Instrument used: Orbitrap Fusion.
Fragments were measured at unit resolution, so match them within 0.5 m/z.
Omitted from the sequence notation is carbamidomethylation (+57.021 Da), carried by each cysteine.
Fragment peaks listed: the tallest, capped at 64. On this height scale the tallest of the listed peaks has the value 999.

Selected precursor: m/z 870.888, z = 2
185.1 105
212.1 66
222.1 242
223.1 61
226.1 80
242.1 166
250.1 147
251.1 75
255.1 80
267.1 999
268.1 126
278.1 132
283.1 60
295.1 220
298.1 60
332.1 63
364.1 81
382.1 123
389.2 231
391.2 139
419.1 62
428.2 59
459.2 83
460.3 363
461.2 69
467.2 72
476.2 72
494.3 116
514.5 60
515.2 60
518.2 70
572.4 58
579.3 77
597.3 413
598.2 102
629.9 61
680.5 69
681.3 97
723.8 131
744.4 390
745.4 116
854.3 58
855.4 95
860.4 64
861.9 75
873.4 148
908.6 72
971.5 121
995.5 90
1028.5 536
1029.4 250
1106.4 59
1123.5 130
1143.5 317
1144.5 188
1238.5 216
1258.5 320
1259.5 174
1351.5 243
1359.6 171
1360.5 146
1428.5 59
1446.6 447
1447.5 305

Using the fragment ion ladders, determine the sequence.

Converting the precursor at m/z 870.888 (2+) to neutral mass gives 1739.761 Da.

The y ions, taken from the C-terminus, build up from water plus a proton (19.018):
y 185.1: +166.1 = a gap of unknown composition
y 242.1: +57.0 = G
y 389.2: +147.1 = F
y 460.3: +71.1 = A
y 597.3: +137.0 = H
y 744.4: +147.1 = F
y 971.5: +227.1 = possibly A + R, or K/Q + V, or L/I + N
y 1028.5: +57.0 = G
y 1143.5: +115.0 = D
y 1258.5: +115.0 = D
y 1359.6: +101.1 = T
y 1446.6: +87.0 = S
From: last y ion; to: whole peptide (MH+); difference: 294.2 = possibly F + F, or F + M(+15.99), or M + Y, or M(+15.99) + M(+15.99)

Start at 1.007 (a proton) and follow the b series from the N-terminus:
b2 295.1: +294.1 = possibly F + F, or F + M(+15.99), or M + Y, or M(+15.99) + M(+15.99)
b3 382.1: +87.0 = S
b5 598.2: +216.1 = possibly D + T, or E + S
b 1144.5: +546.3 = a gap of unknown composition

Reading, N- to C-terminus: <gap 294.1>STDDG<gap 227.1>FHAFG<gap 166.1> (unresolved stretches are given as masses).

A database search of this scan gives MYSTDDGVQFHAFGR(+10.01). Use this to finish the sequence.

- MY: calculated 294.104, observed 294.1
- VQ: calculated 227.127, observed 227.1
- R(+10.01): calculated 166.109, observed 166.1
Calculated mass 1739.760 Da; observed 1739.761 Da.

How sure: 99%
What each peak is:
185.1,y1
242.1,y2
267.1,a2
278.1,b2-NH3
295.1,b2
364.1,b3-H2O
382.1,b3
389.2,y3
460.3,y4
461.2,y4 isotope
515.2,y9++
572.4,y10++
579.3,y5-H2O
597.3,y5
598.2,b5
629.9,y11++
680.5,y12++
723.8,y13++
744.4,y6
745.4,y6 isotope
854.3,y7-H2O
855.4,y7-NH3
861.9,p-H2O++
971.5,y8
1028.5,y9
1029.4,y9 isotope
1143.5,y10
1144.5,b10
1258.5,y11
1259.5,y11 isotope
1359.6,y12
1360.5,y12 isotope
1428.5,y13-H2O
1446.6,y13
1447.5,y13 isotope